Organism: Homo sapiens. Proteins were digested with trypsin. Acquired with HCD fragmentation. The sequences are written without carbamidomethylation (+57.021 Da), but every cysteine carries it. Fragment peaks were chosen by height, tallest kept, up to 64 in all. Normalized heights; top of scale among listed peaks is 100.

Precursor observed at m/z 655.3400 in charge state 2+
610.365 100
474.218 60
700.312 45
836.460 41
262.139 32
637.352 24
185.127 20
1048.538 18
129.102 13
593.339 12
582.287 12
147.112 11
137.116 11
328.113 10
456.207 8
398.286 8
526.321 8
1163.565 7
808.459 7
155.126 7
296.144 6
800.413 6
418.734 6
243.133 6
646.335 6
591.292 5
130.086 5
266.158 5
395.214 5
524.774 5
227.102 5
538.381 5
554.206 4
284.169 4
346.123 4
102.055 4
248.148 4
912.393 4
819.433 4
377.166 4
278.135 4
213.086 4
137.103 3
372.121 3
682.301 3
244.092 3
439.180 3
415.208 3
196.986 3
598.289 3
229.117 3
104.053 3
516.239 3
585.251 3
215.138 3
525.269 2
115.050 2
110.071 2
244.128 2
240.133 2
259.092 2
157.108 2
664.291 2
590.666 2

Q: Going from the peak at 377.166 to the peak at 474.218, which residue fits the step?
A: Here the gap is 97.052, a match for proline (P) with its residue mass of 97.053.

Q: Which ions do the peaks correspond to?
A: y1 +K = 147.11; y2 +D = 262.14; y3 +D = 377.17; y4 +P = 474.22; y6 +PE = 700.31; y8 +PD = 912.39; b3 +RLK = 398.29; b5 +PD = 610.37; b7 +PE = 836.46; b7++ = 418.73; b9 +PD = 1048.54; b9++ = 524.77; b10 +D = 1163.57; b10++ = 582.29; y1-H2O = 129.10; y1-NH3 = 130.09; y2-H2O = 244.13; y4-H2O = 456.21; y5-H2O = 585.25; y6-H2O = 682.30; b5-NH3 = 593.34; b7-NH3 = 819.43; a7 = 808.46; precursor-H2O++ = 646.34; int PD = 213.09; int PE = 227.10; int PDD = 328.11; int PDPE = 439.18; int PEPDD = 554.21; imm. E = 102.06

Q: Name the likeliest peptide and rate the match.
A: RLKPDPEPDDK, confident

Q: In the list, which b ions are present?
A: b3, b5, b7, b9 and b10.